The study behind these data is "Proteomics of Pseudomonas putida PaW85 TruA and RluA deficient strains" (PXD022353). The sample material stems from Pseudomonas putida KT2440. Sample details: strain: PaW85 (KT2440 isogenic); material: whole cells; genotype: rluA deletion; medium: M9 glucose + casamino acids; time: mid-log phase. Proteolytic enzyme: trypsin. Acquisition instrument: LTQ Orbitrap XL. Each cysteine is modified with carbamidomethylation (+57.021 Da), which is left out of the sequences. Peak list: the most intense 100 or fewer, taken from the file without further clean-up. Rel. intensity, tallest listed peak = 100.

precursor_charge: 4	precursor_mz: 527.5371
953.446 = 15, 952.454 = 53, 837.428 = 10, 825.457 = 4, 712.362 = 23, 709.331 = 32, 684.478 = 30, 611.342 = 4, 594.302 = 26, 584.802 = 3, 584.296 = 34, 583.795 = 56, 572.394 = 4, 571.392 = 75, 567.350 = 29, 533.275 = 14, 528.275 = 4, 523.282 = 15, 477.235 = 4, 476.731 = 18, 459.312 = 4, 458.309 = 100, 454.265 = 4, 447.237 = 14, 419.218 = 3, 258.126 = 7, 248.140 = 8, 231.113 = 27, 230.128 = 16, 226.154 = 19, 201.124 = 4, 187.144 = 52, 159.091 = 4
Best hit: QFPKLDLVTIDKDFGGWK
Conf.: 90%
Formula: C100H151N23O27; Calculated monoisotopic mass: 2106.1150 Da; Precursor mass error: +2.0 ppm; Share of listed intensity explained: 54%; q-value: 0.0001; Measured neutral mass: 2106.119 Da; Order not shown by the fragments: Q1-F2, P3-V8, G15-K18
Identified fragments: y4 = 447.237, y5 = 594.302, y6 = 709.331, y7 = 837.428, y7++ = 419.218, y8 = 952.454, y8++ = 476.731, y9++ = 533.275, y10++ = 583.795, y16+++ = 611.342, b2-H2O = 258.126, b6-NH3 = 712.362, b7-NH3 = 825.457, a2 = 248.140, precursor-NH3++++ = 523.282, internal VT = 201.124, internal PK = 226.154, internal PKLD = 454.265, internal PKLDL = 567.350, Imm-W = 159.091, y8++ isotope = 477.235, y10++ isotope = 584.296, y10++ 2nd isotope = 584.802